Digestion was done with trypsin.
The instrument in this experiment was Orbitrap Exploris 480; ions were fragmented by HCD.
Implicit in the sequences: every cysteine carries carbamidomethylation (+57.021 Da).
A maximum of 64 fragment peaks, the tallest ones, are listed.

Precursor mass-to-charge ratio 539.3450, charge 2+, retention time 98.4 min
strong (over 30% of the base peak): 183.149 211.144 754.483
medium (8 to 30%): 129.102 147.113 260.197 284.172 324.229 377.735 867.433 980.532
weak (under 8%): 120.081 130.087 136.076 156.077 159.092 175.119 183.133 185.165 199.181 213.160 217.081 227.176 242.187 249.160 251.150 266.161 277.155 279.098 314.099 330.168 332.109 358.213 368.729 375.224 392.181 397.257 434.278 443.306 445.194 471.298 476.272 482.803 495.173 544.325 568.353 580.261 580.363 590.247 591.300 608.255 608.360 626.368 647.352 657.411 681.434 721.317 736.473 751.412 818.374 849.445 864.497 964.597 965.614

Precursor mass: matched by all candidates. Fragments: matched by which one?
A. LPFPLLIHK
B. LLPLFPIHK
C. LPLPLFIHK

Result: C, LPLPLFIHK. The b and y ion matches total 10 for A, 9 for B and 12 for C.

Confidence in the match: 99%
Explained peaks:
* 147.113 = y1
* 284.172 = y2
* 397.257 = y3
* 544.325 = y4
* 657.411 = y5
* 377.735 = y6 2+
* 434.278 = y7 2+
* 964.597 = y8
* 482.803 = y8 2+
* 211.144 = b2
* 324.229 = b3
* 681.434 = b6
* 129.102 = y1-H2O
* 130.087 = y1-NH3
* 266.161 = y2-H2O
* 183.149 = a2
* 251.150 = internal-IH
* 358.213 = internal-PLF
* 471.298 = internal-LPLF
* 568.353 = internal-PLPLF
* 608.360 = internal-PLFIH
* 120.081 = Imm-F